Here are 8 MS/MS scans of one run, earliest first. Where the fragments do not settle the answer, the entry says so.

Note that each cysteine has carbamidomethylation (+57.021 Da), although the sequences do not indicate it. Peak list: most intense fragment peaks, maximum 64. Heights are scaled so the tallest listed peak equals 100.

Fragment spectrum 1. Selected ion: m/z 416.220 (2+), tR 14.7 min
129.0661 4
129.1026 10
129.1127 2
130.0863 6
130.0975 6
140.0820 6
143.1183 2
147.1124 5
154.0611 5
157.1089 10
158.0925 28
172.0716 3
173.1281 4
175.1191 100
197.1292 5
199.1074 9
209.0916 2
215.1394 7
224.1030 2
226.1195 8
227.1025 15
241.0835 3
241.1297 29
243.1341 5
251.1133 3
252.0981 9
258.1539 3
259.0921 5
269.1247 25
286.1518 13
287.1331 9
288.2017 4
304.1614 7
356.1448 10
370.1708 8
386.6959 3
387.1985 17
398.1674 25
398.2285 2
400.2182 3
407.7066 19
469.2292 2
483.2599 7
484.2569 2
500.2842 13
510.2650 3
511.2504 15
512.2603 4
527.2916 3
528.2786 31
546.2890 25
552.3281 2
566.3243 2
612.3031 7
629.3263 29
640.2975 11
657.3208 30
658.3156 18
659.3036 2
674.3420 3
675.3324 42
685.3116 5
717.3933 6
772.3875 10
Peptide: not identified
Observed mass: 830.425 Da

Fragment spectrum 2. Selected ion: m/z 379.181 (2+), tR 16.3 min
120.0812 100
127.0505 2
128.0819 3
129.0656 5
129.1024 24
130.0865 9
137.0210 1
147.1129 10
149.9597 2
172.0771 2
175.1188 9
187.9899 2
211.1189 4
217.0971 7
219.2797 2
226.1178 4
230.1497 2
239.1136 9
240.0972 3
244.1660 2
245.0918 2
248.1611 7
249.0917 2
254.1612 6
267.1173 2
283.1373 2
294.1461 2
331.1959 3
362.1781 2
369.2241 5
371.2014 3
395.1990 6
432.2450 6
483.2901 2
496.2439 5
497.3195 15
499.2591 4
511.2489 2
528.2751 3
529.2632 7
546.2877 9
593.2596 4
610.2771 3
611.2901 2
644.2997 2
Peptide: unassigned
Observed mass: 756.347 Da

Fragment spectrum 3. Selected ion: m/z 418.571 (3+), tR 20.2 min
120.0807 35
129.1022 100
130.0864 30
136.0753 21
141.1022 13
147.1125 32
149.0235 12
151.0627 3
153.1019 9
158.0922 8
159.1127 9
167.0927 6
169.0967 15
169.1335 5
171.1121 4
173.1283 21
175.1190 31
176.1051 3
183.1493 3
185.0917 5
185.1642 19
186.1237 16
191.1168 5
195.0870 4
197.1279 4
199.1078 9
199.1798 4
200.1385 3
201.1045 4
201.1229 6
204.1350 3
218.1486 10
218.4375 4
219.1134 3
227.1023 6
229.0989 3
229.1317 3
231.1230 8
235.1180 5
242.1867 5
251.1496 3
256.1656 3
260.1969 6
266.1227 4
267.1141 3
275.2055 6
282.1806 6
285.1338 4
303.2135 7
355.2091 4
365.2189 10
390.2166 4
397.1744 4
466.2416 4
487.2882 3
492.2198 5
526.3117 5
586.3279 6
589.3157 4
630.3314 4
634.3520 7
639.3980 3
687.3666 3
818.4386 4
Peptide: no peptide assigned
Observed mass: 1252.691 Da

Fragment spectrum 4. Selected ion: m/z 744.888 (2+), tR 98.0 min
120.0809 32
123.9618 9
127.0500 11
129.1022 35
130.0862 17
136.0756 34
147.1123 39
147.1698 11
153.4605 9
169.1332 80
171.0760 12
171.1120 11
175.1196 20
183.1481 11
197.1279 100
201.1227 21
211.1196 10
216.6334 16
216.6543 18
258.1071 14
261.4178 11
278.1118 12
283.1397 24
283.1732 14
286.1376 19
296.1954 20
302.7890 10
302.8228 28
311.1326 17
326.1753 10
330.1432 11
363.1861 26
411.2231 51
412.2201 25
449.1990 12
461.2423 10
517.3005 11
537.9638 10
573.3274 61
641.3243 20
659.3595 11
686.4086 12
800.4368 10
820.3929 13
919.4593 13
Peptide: no confident match
Observed mass: 1487.761 Da

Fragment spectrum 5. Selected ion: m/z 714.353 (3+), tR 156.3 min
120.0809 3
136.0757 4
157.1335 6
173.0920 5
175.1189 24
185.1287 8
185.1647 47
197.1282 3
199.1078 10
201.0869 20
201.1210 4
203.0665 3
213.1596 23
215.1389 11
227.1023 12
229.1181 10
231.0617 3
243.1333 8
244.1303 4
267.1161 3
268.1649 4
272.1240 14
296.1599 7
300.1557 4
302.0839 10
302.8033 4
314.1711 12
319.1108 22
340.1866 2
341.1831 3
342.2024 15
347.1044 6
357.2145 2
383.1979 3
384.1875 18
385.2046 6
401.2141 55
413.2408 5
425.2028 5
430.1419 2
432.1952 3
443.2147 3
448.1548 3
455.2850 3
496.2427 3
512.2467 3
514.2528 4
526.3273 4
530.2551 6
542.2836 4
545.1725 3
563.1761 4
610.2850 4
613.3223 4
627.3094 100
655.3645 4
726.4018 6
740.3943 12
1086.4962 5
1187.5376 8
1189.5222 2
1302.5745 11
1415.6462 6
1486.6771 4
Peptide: no confident match
Observed mass: 2140.037 Da

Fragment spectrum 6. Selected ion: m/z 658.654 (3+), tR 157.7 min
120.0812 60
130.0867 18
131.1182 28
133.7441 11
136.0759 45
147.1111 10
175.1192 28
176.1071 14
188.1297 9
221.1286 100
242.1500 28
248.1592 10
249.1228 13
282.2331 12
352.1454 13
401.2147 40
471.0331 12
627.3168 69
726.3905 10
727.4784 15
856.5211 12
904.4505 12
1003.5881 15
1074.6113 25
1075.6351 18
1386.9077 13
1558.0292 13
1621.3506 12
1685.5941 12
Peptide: none found
Observed mass: 1972.940 Da

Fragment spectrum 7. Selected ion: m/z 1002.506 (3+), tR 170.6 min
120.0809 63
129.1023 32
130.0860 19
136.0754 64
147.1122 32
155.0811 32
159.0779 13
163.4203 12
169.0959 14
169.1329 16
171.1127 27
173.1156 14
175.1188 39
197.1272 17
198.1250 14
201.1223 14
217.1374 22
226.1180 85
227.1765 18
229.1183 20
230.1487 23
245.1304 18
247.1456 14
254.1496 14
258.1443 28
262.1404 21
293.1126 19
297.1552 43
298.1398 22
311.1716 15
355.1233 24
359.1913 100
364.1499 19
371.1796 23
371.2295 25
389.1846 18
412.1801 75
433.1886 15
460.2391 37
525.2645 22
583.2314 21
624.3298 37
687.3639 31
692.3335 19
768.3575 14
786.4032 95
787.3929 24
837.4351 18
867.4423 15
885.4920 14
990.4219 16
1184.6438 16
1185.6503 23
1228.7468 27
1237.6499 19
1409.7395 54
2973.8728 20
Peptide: not identified
Observed mass: 3004.496 Da

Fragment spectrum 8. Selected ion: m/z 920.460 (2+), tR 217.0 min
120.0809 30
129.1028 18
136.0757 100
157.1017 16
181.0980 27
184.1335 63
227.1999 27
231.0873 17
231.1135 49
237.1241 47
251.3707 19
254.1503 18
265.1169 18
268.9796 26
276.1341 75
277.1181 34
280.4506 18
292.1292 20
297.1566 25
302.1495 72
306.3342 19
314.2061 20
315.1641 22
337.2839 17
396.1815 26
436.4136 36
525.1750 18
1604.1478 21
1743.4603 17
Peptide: unassigned
Observed mass: 1838.905 Da

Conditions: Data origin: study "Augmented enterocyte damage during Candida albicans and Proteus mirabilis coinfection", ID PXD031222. The study covers Candida albicans and Proteus mirabilis HI4320. Peptides were generated by digestion with trypsin. Instrument = Q Exactive HF.